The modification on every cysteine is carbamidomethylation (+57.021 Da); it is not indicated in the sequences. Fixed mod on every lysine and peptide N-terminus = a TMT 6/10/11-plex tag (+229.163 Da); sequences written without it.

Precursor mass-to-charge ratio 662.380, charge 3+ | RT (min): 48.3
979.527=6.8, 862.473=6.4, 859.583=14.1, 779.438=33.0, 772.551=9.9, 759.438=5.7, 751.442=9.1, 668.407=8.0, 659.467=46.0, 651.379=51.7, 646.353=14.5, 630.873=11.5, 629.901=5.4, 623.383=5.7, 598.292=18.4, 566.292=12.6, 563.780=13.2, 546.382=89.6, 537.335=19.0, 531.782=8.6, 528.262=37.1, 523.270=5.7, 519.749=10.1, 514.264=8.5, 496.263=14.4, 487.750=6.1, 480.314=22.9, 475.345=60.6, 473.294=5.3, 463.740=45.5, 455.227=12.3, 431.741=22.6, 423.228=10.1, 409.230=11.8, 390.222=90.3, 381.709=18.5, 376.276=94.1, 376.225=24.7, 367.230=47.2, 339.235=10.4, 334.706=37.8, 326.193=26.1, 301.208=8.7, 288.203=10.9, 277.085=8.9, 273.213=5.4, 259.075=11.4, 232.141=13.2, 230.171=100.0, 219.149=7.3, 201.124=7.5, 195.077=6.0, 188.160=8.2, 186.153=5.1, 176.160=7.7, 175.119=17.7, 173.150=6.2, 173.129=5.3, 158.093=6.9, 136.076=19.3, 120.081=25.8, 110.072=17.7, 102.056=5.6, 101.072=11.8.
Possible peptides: {"HLGNQM[Oxidation]EASLLAVK": "almost certain, 99%"}
Share of listed intensity explained: 72% | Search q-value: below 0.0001 | Taxon: Mus musculus | Measured neutral mass: 1984.118 Da
Fragment ions:
979.527=6.8 "unknown", 862.473=6.4 "b6-CH4SO", 859.583=14.1 "y6", 779.438=33.0 "b5", 772.551=9.9 "y5", 759.438=5.7 "unknown", 751.442=9.1 "a5", 668.407=8.0 "unknown", 659.467=46.0 "y4", 651.379=51.7 "b4", 646.353=14.5 "unknown", 630.873=11.5 "unknown", 629.901=5.4 "unknown", 623.383=5.7 "a4", 598.292=18.4 "b9-H2O++", 566.292=12.6 "unknown", 563.780=13.2 "b8++", 546.382=89.6 "y3", 537.335=19.0 "b3", 531.782=8.6 "unknown", 528.262=37.1 "b7++", 523.270=5.7 "unknown", 519.749=10.1 "b7-NH3++", 514.264=8.5 "unknown", 496.263=14.4 "unknown", 487.750=6.1 "unknown", 480.314=22.9 "b2", 475.345=60.6 "y2", 473.294=5.3 "unknown", 463.740=45.5 "b6++", 455.227=12.3 "b6-NH3++", 431.741=22.6 "unknown", 423.228=10.1 "unknown", 409.230=11.8 "unknown", 390.222=90.3 "b5++", 381.709=18.5 "b5-NH3++", 376.276=94.1 "y1", 376.225=24.7 "unknown", 367.230=47.2 "b1", 339.235=10.4 "a1", 334.706=37.8 "unknown", 326.193=26.1 "b4++", 301.208=8.7 "unknown", 288.203=10.9 "unknown", 277.085=8.9 "int. M[Oxidation]E", 273.213=5.4 "unknown", 259.075=11.4 "int. M[Oxidation]E-H2O", 232.141=13.2 "unknown", 230.171=100.0 "intact tag", 219.149=7.3 "unknown", 201.124=7.5 "int. SL", 195.077=6.0 "unknown", 188.160=8.2 "unknown", 186.153=5.1 "unknown", 176.160=7.7 "unknown", 175.119=17.7 "unknown", 173.150=6.2 "unknown", 173.129=5.3 "int. SL-CO", 158.093=6.9 "unknown", 136.076=19.3 "unknown", 120.081=25.8 "unknown", 110.072=17.7 "imm. H", 102.056=5.6 "imm. E", 101.072=11.8 "imm. Q".

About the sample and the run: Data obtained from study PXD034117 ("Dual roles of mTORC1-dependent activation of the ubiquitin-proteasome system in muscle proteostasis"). Taxonomy: Mus musculus. Recorded for this sample: material: skeletal muscle. Digestion enzyme: trypsin. Mass spectrometer: Q Exactive HF.